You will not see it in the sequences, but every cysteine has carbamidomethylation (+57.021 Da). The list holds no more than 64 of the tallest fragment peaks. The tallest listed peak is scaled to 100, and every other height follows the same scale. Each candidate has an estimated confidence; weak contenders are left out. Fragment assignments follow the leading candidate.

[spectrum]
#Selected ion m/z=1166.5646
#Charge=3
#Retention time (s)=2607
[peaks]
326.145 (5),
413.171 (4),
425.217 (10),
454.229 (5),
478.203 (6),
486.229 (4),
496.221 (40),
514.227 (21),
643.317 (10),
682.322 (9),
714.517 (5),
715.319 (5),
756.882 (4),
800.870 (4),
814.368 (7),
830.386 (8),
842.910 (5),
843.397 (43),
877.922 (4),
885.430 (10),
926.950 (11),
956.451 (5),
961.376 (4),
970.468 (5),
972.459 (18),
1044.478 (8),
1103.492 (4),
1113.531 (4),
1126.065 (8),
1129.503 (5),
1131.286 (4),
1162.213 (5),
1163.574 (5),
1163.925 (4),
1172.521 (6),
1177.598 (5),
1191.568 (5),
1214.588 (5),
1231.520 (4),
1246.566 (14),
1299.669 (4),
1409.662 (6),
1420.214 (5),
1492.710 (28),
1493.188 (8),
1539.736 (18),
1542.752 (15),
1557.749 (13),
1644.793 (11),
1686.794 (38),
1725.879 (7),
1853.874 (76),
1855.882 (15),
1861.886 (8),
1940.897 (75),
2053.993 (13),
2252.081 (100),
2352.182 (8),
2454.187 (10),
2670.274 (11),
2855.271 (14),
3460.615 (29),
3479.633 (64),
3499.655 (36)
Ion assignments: [(425.217, "y3 +YSR"), (643.317, "y5 +FA"), (885.430, "y7 +NQ"), (956.451, "y8 +A"), (1172.521, "y10 +TN[Deamidated]"), (843.397, "y15^2"), (1853.874, "y17 +PA"), (1940.897, "y18 +S"), (2053.993, "y19 +L"), (2252.081, "y21 +PT"), (2454.187, "y23 +TT"), (1492.710, "y28^2"), (326.145, "b3 +NNP"), (413.171, "b4 +S"), (514.227, "b5 +T"), (682.322, "b7 +PA"), (1044.478, "b10 +FTN"), (1246.566, "b12 +TT"), (1557.749, "b15 +PTL"), (1644.793, "b16 +S"), (496.221, "b5-H2O"), (1539.736, "b15-H2O"), (486.229, "a5"), (454.229, "int(PSTPA)")]
Call: NNPSTPAFTNTTPTLSPAPSTDLTN[Deamidated]ANQFAYSR (prob. 85%); alternatively none of these (prob. 15%)
Mods: deamidation on N25; Elemental formula: C151H229N41O55; Intensity explained: 56%; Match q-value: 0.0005; Organism: Flavobacterium johnsoniae; Precursor neutral mass: 3496.672 Da; Order not fixed by the main ion series: N1-P3, P6-A7, F8-N10, P13-T14, P17-A18, P19-L23, T24-N25, N27-Q28, F29-A30, Y31-R33

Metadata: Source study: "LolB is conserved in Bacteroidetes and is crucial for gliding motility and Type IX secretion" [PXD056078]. The sample derives from Flavobacterium johnsoniae. Enzyme: trypsin. What were the spectra measured on? timsTOF Pro.